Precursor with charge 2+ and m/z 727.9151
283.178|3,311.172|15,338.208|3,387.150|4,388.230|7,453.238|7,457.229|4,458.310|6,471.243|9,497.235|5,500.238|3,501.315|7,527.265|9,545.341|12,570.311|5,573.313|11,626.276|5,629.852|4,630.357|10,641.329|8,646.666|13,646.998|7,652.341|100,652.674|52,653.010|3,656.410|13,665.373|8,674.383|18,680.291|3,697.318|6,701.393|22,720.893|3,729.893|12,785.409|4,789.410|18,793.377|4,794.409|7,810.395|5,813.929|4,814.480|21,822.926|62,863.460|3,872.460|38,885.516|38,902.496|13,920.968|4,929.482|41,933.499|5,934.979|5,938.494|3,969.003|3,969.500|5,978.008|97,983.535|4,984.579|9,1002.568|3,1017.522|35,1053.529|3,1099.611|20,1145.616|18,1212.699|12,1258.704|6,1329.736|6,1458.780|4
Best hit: EIIDVALAEIGGVR (prob. 99%)
PTMs: none; Monoisotopic mass: 1453.8140 Da; Error: +1.1 ppm; Source protein: Peptidase, M16 (Pitrilysin) family (MXAN_3713, Q1D624); Taxon: Myxococcus xanthus; Observed mass: 1453.816 Da
Peak identities:
283.178|3 [unassigned],311.172|15 [unassigned],338.208|3 [b3-H2O],387.150|4 [unassigned],388.230|7 [y4],453.238|7 [b4-H2O],457.229|4 [unassigned],458.310|6 [unassigned],471.243|9 [b4],497.235|5 [unassigned],500.238|3 [unassigned],501.315|7 [y5],527.265|9 [unassigned],545.341|12 [unassigned],570.311|5 [b5],573.313|11 [unassigned],626.276|5 [unassigned],629.852|4 [unassigned],630.357|10 [y6],641.329|8 [unassigned],646.666|13 [unassigned],646.998|7 [unassigned],652.341|100 [unassigned],652.674|52 [unassigned],653.010|3 [unassigned],656.410|13 [unassigned],665.373|8 [unassigned],674.383|18 [unassigned],680.291|3 [unassigned],697.318|6 [unassigned],701.393|22 [y7],720.893|3 [unassigned],729.893|12 [unassigned],785.409|4 [unassigned],789.410|18 [unassigned],793.377|4 [unassigned],794.409|7 [unassigned],810.395|5 [unassigned],813.929|4 [unassigned],814.480|21 [y8],822.926|62 [unassigned],863.460|3 [unassigned],872.460|38 [unassigned],885.516|38 [y9],902.496|13 [unassigned],920.968|4 [unassigned],929.482|41 [unassigned],933.499|5 [unassigned],934.979|5 [unassigned],938.494|3 [unassigned],969.003|3 [unassigned],969.500|5 [unassigned],978.008|97 [unassigned],983.535|4 [unassigned],984.579|9 [y10],1002.568|3 [unassigned],1017.522|35 [unassigned],1053.529|3 [unassigned],1099.611|20 [y11],1145.616|18 [unassigned],1212.699|12 [y12],1258.704|6 [unassigned],1329.736|6 [unassigned],1458.780|4 [unassigned]
Looks chimeric with: DIPNVGEEALKDLDESGIIR, 3+, precursor 728.38. Ions: y4 458.310, y5 545.341, y6 674.383, y7 789.410, y8 902.496, y9 1017.522, y10 1145.616, y11 1258.704, y12 1329.736, y13 1458.780

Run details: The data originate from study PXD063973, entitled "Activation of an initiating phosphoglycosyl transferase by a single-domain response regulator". organism=Myxococcus xanthus DK 1622. The peptides come from proteins digested with trypsin. Peptides were fragmented with HCD and the spectra were recorded on Orbitrap Exploris 480.